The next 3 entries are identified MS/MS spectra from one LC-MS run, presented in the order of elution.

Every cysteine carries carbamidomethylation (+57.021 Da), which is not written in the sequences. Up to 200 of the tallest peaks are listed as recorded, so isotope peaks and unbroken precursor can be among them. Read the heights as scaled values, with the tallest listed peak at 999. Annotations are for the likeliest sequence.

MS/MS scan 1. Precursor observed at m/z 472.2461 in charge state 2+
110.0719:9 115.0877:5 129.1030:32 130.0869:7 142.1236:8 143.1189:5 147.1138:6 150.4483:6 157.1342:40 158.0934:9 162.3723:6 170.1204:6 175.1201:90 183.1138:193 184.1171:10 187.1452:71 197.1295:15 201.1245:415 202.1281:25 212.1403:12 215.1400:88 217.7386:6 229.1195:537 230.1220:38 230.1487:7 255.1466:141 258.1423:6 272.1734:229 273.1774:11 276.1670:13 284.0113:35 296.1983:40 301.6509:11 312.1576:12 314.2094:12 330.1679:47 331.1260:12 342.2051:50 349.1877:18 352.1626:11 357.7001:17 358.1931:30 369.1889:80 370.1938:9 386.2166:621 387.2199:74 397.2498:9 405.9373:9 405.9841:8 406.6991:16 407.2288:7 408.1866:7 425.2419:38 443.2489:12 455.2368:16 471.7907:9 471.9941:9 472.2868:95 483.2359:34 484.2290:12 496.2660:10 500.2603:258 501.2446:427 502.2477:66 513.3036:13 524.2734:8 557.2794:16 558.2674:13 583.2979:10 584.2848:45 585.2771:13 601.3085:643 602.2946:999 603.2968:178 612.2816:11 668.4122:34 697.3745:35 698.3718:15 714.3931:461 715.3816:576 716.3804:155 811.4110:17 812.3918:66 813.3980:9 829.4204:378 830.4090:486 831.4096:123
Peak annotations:
y(1)+ +R: 175.1201
y(2)+ +P: 272.1734
y(3)+ +N: 386.2166
y(4)+ +N[Deamidated]: 501.2446
y(5)+ +T: 602.2946
y(5)++: 301.6509
y(6)+ +I: 715.3816
y(6)++: 358.1931
y(7)+ +D: 830.4090
b(2)+ +LD: 229.1195
b(3)+ +I: 342.2051
b(4)+ +T: 443.2489
y(1)-NH3+: 158.0934
y(2)-NH3+: 255.1466
y(3)-NH3+: 369.1889
y(4)-H2O+: 483.2359
y(5)-H2O+: 584.2848
y(6)-H2O+: 697.3745
y(6)-H2O++: 349.1877
y(7)-H2O+: 812.3918
y(7)-H2O++: 406.6991
b(4)-H2O+: 425.2419
a(2)+: 201.1245
a(3)+: 314.2094
int IT-CO: 187.1452
int IT-H2O: 197.1295
int IT: 215.1400
int DIT-H2O: 312.1576
int DIT: 330.1679
int TN[Deamidated]N: 331.1260
a(2)+ 13C: 202.1281
b(2)+ 13C: 230.1220
y(2)+ 13C: 273.1774
y(3)-NH3+ 13C: 370.1938
y(3)+ 13C: 387.2199
y(4)+ 13C: 502.2477
y(5)+ 13C: 603.2968
y(6)-H2O+ 13C: 698.3718
y(6)+ 13C: 716.3804
y(7)-H2O+ 13C: 813.3980
y(7)+ 13C: 831.4096
Suggested sequence: LDITN[Deamidated]NPR [very likely]
Bonds covered: 7 of 7 | From protein: Leucine-rich repeat neuronal protein 2 (LRRN2, O75325) | Residues: 315-322

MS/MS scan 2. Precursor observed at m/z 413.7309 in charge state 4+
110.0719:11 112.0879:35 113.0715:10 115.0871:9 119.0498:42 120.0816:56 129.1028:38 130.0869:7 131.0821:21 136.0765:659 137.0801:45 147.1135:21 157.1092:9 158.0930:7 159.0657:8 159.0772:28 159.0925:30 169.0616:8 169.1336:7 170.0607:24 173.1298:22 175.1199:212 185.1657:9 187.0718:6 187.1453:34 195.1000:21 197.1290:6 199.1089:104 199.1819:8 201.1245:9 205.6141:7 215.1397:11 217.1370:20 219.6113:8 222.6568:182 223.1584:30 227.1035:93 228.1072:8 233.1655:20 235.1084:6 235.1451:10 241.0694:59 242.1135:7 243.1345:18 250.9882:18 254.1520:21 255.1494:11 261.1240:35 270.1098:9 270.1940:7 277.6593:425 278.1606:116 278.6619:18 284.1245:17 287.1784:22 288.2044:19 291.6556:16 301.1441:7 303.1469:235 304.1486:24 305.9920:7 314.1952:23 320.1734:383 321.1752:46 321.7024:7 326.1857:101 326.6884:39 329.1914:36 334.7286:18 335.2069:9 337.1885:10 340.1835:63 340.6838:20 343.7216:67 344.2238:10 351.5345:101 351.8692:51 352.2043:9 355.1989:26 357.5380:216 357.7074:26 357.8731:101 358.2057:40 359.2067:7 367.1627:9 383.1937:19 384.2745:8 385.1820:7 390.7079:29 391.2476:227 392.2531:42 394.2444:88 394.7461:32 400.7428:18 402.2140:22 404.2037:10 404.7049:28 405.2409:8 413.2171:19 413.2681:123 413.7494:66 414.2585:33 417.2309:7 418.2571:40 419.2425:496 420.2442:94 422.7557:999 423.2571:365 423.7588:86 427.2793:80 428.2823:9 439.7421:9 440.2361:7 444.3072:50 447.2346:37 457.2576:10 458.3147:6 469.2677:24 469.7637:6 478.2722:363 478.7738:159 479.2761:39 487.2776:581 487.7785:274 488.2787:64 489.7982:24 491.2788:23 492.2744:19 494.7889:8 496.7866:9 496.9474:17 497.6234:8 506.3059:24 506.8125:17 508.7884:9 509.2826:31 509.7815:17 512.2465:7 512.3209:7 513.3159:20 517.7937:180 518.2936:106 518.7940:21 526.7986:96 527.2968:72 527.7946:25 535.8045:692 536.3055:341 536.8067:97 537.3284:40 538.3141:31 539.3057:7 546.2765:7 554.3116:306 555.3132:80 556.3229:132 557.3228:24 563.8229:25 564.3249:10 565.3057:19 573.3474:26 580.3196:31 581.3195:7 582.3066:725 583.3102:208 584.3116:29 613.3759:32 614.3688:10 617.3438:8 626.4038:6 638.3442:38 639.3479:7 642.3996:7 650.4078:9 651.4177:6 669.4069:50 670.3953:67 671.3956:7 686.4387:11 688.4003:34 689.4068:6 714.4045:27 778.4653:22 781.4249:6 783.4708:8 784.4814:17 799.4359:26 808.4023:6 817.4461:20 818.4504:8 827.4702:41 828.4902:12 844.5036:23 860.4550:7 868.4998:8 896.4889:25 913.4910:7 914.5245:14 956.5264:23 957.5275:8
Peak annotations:
y(1)+ +R: 175.1199
y(3)+ +LR: 444.3072
y(3)++: 222.6568
y(4)+ +E: 573.3474
y(4)++: 287.1784
y(5)+ +L: 686.4387
y(5)++: 343.7216
y(6)++ +T: 394.2444
y(7)+ +G: 844.5036
y(7)++: 422.7557
y(8)++ +E: 487.2776
y(9)++ +P: 535.8045
y(9)+++: 357.5380
y(12)+++ +RVY: 496.9474
b(2)+ +YR: 320.1734
b(3)+ +V: 419.2425
b(4)+ +Y: 582.3066
b(4)++: 291.6556
b(5)++ +P: 340.1835
b(6)+ +E: 808.4023
b(6)++: 404.7049
y(1)-H2O+: 157.1092
y(1)-NH3+: 158.0930
y(2)-NH3+: 314.1952
y(3)-NH3+: 427.2793
y(4)-NH3+: 556.3229
y(5)-NH3+: 669.4069
y(5)-NH3++: 335.2069
y(7)-NH3+: 827.4702
y(8)-NH3+: 956.5264
y(8)-H2O++: 478.2722
y(9)-H2O++: 526.7986
b(2)-NH3+: 303.1469
b(3)-NH3+: 402.2140
a(3)+: 391.2476
a(4)+: 554.3116
int GT-CO: 131.0821
int GT: 159.0772
int EG-H2O: 169.0616
int EG: 187.0718
int TL-CO: 187.1453
int TL-H2O: 197.1290
int PE-CO: 199.1089
int TL: 215.1397
int PE: 227.1035
int LE: 243.1345
int YP: 261.1240
int LR: 270.1940
int PEG: 284.1245
int LELR: 512.3209
Imm-R-NH3: 112.0879
Imm-Y: 136.0765
Imm-Y 13C: 137.0801
y(3)++ 13C: 223.1584
int PE 13C: 228.1072
b(2)-NH3+ 13C: 304.1486
b(2)+ 13C: 321.1752
b(5)++ 13C: 340.6838
y(5)++ 13C: 344.2238
y(9)+++ 13C: 357.8731
y(9)+++ 13C2: 358.2057
a(3)+ 13C: 392.2531
y(6)++ 13C: 394.7461
b(3)+ 13C: 420.2442
y(7)++ 13C: 423.2571
y(7)++ 13C2: 423.7588
y(3)-NH3+ 13C: 428.2823
y(8)-H2O++ 13C: 478.7738
y(8)-H2O++ 13C2: 479.2761
y(8)++ 13C: 487.7785
y(8)++ 13C2: 488.2787
y(9)-H2O++ 13C: 527.2968
y(9)-H2O++ 13C2: 527.7946
y(9)++ 13C: 536.3055
y(9)++ 13C2: 536.8067
a(4)+ 13C: 555.3132
y(4)-NH3+ 13C: 557.3228
b(4)+ 13C: 583.3102
b(4)+ 13C2: 584.3116
y(8)-NH3+ 13C: 957.5275
Suggested sequence: YRVYPEGTLELRR [near certain]
Bonds covered: 11 of 12 | From protein: Leucine-rich repeat neuronal protein 2 (LRRN2, O75325) | Residues: 474-486

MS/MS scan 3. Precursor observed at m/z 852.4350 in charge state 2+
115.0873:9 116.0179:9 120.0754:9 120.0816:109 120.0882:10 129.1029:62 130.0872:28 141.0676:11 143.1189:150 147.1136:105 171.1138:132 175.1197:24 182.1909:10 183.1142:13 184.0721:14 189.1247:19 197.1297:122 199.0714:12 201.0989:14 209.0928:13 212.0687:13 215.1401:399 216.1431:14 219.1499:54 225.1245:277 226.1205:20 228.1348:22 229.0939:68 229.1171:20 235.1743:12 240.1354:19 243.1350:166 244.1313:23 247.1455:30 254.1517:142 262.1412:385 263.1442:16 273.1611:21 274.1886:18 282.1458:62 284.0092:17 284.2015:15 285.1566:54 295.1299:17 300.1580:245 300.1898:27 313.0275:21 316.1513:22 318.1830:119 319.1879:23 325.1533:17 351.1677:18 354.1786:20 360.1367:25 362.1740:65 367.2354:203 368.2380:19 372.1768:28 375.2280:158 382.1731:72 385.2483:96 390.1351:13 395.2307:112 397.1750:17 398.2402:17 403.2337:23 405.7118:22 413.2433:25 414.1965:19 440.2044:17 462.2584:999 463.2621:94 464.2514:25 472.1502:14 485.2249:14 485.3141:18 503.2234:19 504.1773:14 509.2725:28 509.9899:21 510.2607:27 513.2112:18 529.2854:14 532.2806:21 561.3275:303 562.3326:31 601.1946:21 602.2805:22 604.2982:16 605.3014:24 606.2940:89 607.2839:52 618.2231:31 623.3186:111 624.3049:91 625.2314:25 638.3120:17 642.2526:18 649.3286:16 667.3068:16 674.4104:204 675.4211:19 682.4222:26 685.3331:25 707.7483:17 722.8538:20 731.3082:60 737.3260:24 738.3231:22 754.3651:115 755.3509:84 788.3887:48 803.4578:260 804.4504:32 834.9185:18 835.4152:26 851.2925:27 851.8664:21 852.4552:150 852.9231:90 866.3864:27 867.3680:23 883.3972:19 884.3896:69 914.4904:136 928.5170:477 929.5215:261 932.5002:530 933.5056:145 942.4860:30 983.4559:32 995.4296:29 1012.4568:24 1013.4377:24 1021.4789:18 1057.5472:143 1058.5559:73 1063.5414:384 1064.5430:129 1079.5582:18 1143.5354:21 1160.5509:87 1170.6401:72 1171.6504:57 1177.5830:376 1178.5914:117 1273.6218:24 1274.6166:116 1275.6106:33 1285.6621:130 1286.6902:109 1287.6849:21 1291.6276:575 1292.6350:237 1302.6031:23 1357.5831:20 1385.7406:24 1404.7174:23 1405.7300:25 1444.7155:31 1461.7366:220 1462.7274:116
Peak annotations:
y(1)+ +K: 147.1136
y(2)+ +D: 262.1412
y(3)+ +I: 375.2280
y(4)+ +S: 462.2584
y(5)+ +V: 561.3275
y(6)+ +L: 674.4104
y(7)+ +E: 803.4578
y(8)+ +E: 932.5002
y(9)+ +M: 1063.5414
y(9)++: 532.2806
y(10)+ +N: 1177.5830
y(11)+ +N: 1291.6276
y(12)+ +L: 1404.7174
y(13)+ +G: 1461.7366
b(2)+ +EL: 243.1350
b(3)+ +G: 300.1580
b(4)+ +L: 413.2433
b(10)+: 1143.5354
y(1)-H2O+: 129.1029
y(1)-NH3+: 130.0872
y(2)-H2O+: 244.1313
y(8)-H2O+: 914.4904
y(10)-NH3+: 1160.5509
y(11)-H2O+: 1273.6218
y(13)-NH3+: 1444.7155
y(13)-NH3++: 722.8538
b(2)-H2O+: 225.1245
b(3)-H2O+: 282.1458
b(4)-H2O+: 395.2307
b(5)-H2O+: 509.2725
b(5)-NH3+: 510.2607
b(6)-H2O+: 623.3186
b(6)-NH3+: 624.3049
b(7)-H2O+: 754.3651
b(7)-NH3+: 755.3509
b(8)-H2O+: 883.3972
b(8)-NH3+: 884.3896
b(9)-H2O+: 1012.4568
b(9)-NH3+: 1013.4377
a(2)+: 215.1401
a(4)+: 385.2483
int LG-CO: 143.1189
int LG: 171.1138
int NN-CO: 201.0989
int LN: 228.1348
int NN: 229.0939
int GLN: 285.1566
int SID: 316.1513
int NNM: 360.1367
int EEL: 372.1768
int MEE: 390.1351
int LGLN: 398.2402
int MEEL: 503.2234
int NMEE: 504.1773
a(2)+ 13C: 216.1431
y(2)+ 13C: 263.1442
y(4)+ 13C: 463.2621
y(5)+ 13C: 562.3326
y(8)+ 13C: 933.5056
y(9)+ 13C: 1064.5430
y(10)+ 13C: 1178.5914
y(11)+ 13C: 1292.6350
y(12)+ 13C: 1405.7300
y(13)+ 13C: 1462.7274
Suggested sequence: ELGLNNMEELVSIDK [near certain]
Bonds covered: 13 of 14 | From protein: Leucine-rich repeat neuronal protein 2 (LRRN2, O75325) | Residues: 289-303

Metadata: The specimen is from Homo sapiens. The protease here was trypsin. Tandem mass spectra were obtained by HCD.